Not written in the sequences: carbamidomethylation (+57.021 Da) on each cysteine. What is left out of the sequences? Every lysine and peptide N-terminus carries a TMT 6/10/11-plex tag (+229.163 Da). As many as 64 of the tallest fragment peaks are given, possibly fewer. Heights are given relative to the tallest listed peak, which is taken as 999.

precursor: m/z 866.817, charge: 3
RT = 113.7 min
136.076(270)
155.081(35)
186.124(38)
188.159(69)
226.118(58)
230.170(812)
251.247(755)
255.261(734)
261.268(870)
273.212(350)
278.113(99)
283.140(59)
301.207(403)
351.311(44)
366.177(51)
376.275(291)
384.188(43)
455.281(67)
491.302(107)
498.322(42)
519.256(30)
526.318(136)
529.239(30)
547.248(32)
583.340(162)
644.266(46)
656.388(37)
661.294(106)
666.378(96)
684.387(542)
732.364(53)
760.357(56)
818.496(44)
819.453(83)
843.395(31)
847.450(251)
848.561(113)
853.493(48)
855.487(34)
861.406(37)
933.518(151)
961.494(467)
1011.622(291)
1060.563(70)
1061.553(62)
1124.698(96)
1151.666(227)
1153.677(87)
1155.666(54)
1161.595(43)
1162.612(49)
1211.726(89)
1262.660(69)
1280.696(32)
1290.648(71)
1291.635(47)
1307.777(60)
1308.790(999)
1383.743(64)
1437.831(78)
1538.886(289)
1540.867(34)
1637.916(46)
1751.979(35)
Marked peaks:
m/z 136.076: Imm-Y
m/z 155.081: int PG
m/z 226.118: int PGA
m/z 230.170: intact tag
m/z 273.212: a1
m/z 278.113: int YN
m/z 283.140: int PGAG
m/z 301.207: b1
m/z 376.275: y1
m/z 384.188: int PGAGT
m/z 455.281: b3
m/z 491.302: y2
m/z 498.322: a4
m/z 526.318: b4
m/z 547.248: int PGAGTY
m/z 583.340: b5
m/z 656.388: a6
m/z 666.378: b6-H2O
m/z 684.387: b6
m/z 818.496: int PSIYK
m/z 819.453: a7
m/z 847.450: b7
m/z 848.561: y3
m/z 933.518: int PSIYKD
m/z 961.494: b8
m/z 1011.622: y4
m/z 1060.563: b9
m/z 1124.698: y5
m/z 1262.660: a11
m/z 1290.648: b11
m/z 1308.790: y7
m/z 1437.831: y8
m/z 1538.886: y9
m/z 1751.979: y11
Best match: APGAGTYNVTEPSIYKDK (99%)
Elemental formula: C109[13C]12H191N24[15N]3O35
Intensity explained: 63%
Bond coverage: 15 of 17
Species: Mytilus galloprovincialis
Order not fixed by the main ion series: P2-G3, P12-S13

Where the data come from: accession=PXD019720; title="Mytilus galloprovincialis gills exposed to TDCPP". Sample from Mytilus galloprovincialis. Sample conditions: run type: fraction series; material: gills; mixed conditions: control, solvent control (acetone) and TDCPP 10 µg/L at 7 and 28 days; extract: high pH reversed-phase peptide fraction; fraction: fraction 5. Protease used: trypsin. Note that the instrument was LTQ Orbitrap Elite.